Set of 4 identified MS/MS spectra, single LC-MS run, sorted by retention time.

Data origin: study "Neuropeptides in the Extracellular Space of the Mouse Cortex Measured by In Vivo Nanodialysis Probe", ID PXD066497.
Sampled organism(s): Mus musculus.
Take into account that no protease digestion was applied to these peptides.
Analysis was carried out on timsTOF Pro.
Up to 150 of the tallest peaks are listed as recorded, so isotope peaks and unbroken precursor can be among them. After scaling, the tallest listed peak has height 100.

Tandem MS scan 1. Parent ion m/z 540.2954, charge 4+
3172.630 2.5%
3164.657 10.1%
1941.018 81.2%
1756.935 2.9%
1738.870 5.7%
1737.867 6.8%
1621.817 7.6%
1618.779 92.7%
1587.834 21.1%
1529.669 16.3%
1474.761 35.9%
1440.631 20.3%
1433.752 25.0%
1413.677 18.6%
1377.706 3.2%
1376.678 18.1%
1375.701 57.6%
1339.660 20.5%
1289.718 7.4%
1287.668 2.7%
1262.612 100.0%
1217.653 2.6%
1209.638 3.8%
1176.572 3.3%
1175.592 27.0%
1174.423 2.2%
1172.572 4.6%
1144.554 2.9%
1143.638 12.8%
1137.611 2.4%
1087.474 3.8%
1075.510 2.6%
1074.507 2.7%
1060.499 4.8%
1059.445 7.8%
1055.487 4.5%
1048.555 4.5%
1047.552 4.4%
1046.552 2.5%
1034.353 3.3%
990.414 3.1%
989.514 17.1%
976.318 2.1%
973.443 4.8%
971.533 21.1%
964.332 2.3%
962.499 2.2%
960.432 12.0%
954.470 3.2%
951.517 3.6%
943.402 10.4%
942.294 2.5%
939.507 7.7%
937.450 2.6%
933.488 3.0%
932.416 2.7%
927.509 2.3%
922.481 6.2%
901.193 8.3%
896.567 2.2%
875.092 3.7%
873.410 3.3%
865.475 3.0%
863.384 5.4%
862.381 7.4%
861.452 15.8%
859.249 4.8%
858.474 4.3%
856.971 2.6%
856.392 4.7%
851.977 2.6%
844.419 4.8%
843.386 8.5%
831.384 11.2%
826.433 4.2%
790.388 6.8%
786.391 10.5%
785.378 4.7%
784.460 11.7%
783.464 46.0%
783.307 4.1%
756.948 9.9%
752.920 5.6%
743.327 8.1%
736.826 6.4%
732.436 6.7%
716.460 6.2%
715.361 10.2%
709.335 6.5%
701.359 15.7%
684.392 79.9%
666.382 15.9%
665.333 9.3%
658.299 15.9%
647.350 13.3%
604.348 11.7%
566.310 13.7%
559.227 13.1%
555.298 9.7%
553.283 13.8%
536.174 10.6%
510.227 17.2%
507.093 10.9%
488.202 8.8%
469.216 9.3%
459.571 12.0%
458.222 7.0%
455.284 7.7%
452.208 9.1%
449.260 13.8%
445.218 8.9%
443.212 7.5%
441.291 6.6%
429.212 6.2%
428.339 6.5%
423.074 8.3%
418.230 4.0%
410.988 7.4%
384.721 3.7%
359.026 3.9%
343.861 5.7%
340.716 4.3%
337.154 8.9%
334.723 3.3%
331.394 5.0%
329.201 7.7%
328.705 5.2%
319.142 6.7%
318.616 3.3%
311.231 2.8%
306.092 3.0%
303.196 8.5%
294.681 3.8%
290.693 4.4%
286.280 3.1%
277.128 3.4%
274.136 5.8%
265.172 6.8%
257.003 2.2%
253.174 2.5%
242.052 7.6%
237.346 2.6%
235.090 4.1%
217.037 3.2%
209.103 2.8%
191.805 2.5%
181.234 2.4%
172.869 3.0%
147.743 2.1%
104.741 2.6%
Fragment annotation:
y3 +VKG: 303.196
y4 +D: 418.230
y7 +EDK: 790.388
y9 +KA: 989.514
y10 +G: 1046.552
y11 +E: 1175.592
y12 +S: 1262.612
y13 +I: 1375.701
y14 +V: 1474.761
y15 +L: 1587.834
y16^2 +K: 858.474
b6: 684.392
b7 +V: 783.464
b8 +I: 896.567
y8-NH3: 844.419
y9-H2O: 971.533
y18-NH3: 1941.018
b6-H2O: 666.382
int(DKDV): 458.222
Assignment: SLQNKLVISEGKAEDKDVKG
How sure: 90%
Could also be: nothing close

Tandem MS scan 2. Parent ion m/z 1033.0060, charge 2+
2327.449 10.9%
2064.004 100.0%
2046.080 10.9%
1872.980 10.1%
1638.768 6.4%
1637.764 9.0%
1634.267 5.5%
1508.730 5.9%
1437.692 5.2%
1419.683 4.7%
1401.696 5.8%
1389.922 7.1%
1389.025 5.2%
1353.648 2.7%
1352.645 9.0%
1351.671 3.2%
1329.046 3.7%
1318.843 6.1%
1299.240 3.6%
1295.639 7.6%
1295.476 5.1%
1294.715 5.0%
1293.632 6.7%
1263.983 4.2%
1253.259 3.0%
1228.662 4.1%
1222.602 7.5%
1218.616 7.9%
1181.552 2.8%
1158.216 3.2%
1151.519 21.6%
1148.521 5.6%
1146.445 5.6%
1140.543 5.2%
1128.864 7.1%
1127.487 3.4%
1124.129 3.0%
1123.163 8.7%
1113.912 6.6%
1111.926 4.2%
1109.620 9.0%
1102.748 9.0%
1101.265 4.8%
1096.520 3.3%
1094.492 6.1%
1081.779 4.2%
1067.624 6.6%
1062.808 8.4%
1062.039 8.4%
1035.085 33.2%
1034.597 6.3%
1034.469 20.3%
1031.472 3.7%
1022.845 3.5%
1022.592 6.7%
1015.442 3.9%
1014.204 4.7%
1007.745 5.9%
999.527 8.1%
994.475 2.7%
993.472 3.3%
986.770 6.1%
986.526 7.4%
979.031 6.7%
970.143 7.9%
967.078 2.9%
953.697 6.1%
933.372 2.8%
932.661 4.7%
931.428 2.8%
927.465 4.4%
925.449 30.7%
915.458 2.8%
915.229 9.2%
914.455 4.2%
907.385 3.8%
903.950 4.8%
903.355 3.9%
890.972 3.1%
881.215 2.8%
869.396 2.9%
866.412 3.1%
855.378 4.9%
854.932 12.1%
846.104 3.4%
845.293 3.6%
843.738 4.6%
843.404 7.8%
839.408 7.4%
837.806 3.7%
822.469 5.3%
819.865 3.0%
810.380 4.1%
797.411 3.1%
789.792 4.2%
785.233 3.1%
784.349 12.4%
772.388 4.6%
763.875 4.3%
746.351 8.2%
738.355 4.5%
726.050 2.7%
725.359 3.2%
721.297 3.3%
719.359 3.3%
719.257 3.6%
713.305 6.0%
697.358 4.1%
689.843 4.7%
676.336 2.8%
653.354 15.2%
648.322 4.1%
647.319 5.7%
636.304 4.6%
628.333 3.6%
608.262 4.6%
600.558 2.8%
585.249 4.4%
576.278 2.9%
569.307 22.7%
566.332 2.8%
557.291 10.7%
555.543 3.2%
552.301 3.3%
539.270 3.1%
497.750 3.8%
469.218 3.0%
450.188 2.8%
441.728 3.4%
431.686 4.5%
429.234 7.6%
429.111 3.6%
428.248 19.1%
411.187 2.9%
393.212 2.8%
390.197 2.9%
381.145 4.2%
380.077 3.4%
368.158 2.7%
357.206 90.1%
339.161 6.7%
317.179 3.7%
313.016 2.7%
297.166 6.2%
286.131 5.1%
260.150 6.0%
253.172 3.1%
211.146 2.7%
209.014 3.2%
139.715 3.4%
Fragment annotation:
y3 +PLQ: 357.206
y4 +A: 428.248
y5 +E: 557.291
y6 +A: 628.333
y8 +GS: 772.388
y9 +A: 843.404
y10 +A: 914.455
y12 +PE: 1140.543
y19^2: 854.932
b7: 653.354
b13^2: 576.278
b14 +A: 1222.602
b15 +A: 1293.632
b15^2: 647.319
b17 +GS: 1437.692
b17^2: 719.359
b18 +A: 1508.730
b19 +E: 1637.764
y5-H2O: 539.270
y7-H2O: 697.358
b4-H2O: 339.161
b17-H2O: 1419.683
b18-NH3^2: 746.351
b19-H2O^2: 810.380
y10+i: 915.458
b19+i: 1638.768
Assignment: (ac)-AATAPKAGGSAPEAAGSAEAPLQ
How sure: 90%
Could also be: nothing close

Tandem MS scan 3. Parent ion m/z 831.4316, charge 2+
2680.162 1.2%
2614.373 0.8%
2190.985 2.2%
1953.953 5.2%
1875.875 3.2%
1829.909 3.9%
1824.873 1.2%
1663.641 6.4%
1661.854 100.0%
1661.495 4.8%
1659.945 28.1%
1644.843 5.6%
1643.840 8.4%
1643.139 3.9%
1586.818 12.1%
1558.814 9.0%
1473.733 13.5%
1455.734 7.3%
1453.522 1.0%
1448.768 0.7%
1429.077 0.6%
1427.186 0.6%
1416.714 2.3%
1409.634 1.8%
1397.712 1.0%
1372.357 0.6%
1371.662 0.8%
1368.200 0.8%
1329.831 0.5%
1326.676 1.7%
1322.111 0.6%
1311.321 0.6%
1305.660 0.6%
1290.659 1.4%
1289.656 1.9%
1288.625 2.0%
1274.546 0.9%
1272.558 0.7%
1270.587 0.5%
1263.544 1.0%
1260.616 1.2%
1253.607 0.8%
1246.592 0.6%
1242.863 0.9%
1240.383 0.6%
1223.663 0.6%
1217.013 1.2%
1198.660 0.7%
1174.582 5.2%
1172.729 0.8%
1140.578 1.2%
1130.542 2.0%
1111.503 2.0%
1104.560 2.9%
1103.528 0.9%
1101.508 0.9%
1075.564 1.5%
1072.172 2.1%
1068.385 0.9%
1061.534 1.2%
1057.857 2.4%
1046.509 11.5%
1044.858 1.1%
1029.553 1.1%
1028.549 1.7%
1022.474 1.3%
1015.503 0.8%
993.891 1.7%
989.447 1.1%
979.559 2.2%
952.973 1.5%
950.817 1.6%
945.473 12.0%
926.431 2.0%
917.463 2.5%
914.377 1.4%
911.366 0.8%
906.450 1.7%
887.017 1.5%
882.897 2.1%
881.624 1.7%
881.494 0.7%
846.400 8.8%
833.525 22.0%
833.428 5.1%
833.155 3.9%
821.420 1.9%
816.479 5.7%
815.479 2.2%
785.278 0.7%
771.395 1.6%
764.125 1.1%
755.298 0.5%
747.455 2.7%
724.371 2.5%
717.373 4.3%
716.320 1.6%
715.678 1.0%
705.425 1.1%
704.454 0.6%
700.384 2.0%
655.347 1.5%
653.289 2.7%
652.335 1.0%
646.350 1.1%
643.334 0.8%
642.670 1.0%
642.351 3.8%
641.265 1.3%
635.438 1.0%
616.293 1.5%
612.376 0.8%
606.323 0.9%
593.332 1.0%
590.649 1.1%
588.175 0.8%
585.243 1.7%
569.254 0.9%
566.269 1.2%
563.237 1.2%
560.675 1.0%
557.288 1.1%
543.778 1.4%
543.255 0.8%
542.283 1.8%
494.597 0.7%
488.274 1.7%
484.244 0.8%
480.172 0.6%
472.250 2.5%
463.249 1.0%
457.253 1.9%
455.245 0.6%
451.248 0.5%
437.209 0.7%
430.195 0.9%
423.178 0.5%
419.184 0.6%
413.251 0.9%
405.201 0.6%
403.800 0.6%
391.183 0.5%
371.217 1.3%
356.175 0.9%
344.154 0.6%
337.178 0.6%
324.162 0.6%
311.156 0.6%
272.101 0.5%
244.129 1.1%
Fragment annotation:
y5: 488.274
y8 +TGA: 717.373
b8: 846.400
b9 +V: 945.473
b10 +T: 1046.509
b11 +G: 1103.528
b12 +A: 1174.582
b13 +N: 1288.625
b14 +K: 1416.714
b15 +G: 1473.733
b16 +I: 1586.818
y6-NH3: 542.283
b13-H2O: 1270.587
b15-H2O: 1455.734
a13: 1260.616
a16: 1558.814
prec: 1661.854
Assignment: (ac)-SSCSRVALVTGANKGIG
How sure: 99%
Could also be: nothing close

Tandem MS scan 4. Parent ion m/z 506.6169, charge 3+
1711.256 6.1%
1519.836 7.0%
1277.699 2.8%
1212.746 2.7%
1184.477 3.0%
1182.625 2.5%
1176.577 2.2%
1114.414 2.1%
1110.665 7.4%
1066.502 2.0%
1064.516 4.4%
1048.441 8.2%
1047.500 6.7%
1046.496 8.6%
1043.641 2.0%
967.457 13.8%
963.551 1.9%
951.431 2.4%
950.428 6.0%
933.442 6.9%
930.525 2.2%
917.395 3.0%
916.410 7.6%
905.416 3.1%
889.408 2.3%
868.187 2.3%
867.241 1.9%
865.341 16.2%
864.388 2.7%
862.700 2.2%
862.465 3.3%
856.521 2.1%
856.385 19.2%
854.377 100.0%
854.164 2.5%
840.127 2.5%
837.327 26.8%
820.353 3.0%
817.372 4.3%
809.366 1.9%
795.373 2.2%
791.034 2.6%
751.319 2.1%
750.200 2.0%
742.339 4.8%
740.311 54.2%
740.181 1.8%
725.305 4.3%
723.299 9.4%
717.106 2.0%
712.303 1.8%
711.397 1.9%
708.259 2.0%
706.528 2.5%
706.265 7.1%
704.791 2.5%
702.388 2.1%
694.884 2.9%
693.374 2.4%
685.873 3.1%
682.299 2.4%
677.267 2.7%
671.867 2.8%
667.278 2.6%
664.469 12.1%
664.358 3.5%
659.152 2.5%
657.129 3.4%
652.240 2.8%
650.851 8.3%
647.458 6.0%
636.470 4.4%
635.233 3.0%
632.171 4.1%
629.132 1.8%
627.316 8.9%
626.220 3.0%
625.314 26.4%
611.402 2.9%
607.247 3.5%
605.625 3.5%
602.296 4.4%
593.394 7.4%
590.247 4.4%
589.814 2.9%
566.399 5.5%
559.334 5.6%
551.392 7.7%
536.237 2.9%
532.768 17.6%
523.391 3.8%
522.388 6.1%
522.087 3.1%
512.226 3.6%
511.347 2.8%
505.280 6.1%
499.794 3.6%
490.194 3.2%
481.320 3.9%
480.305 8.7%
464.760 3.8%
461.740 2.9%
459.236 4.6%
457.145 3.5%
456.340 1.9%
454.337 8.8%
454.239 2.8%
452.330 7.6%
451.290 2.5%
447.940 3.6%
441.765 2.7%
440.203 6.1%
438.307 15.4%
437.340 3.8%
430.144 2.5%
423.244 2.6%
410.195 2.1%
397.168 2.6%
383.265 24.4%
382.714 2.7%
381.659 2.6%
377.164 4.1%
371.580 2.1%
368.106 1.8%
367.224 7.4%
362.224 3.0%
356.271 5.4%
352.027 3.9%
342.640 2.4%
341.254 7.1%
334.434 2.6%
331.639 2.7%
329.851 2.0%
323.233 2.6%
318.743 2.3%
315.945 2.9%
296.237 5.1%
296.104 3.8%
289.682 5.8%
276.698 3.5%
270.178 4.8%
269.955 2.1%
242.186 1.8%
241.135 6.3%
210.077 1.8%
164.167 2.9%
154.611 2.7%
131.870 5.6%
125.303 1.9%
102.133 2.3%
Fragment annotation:
y5: 625.314
y7 +ND: 854.377
y8 +L: 967.457
y9 +P: 1064.516
y9^2: 532.768
b3 +VKL: 341.254
b4 +L: 454.337
b5 +P: 551.392
b6 +L: 664.469
y6-NH3: 723.299
y8-NH3: 950.428
y9-H2O: 1046.496
b6-NH3: 647.458
a5: 523.391
y8-NH3+i: 951.431
y9-H2O+i: 1047.500
Assignment: VKLLPLNDCRYAL
How sure: 90%
Could also be: nothing close